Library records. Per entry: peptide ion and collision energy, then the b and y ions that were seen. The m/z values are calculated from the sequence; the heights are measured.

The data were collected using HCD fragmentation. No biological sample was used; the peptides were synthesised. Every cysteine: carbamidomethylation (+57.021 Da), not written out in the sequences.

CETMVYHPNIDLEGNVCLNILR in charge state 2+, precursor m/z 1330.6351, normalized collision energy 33
175.119 51 y1
288.203 18 y2
938.989 17 y16²⁺
1058.578 28 y9
1187.620 18 y10
1300.704 42 y11
1415.731 24 y12
1739.911 100 y15

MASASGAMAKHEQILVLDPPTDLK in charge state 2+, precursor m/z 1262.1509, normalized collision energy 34
147.113 4 y1
260.197 7 y2
375.224 2 y3
476.271 3 y4
573.324 11 y5
670.377 100 y6
898.488 2 y8
1043.476 2 b11
1300.577 4 b13
1413.661 2 b14
1526.745 3 b15
1853.925 4 b18

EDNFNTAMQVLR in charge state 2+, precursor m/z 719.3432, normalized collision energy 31
175.119 100 y1
245.077 34 b2
288.203 34 y2
359.120 26 b3
387.271 26 y3
409.731 5 y7²⁺
506.188 9 b4
515.330 18 y4
540.287 6 y9²⁺
620.231 11 b5
646.370 53 y5
717.408 42 y6
818.455 54 y7
932.498 70 y8
1079.567 25 y9
1263.567 1 b11

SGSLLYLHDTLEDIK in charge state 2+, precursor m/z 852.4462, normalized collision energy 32
145.061 22 b2
147.113 100 y1
232.093 35 b3
260.197 58 y2
345.177 24 b4
375.224 18 y3
417.216 3 y7²⁺
458.261 14 b5
504.266 27 y4
542.288 2 y9²⁺
600.817 7 b11²⁺
617.350 26 y5
621.324 25 b6
623.819 13 y10²⁺
680.361 12 y11²⁺
718.398 24 y6
734.408 9 b7
833.425 14 y7
871.467 9 b8
970.484 45 y8
986.494 14 b9
1083.568 30 y9
1087.542 2 b10
1246.631 19 y10
1359.715 10 y11
1444.695 6 b13

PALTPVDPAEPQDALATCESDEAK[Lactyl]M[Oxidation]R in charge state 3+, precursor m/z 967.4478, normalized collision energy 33
169.097 100 b2
175.119 100 y1
282.181 17 b3
383.229 42 b4
480.282 22 b5
579.350 28 b6
593.308 9 y4
694.377 9 b7
749.829 6 y12²⁺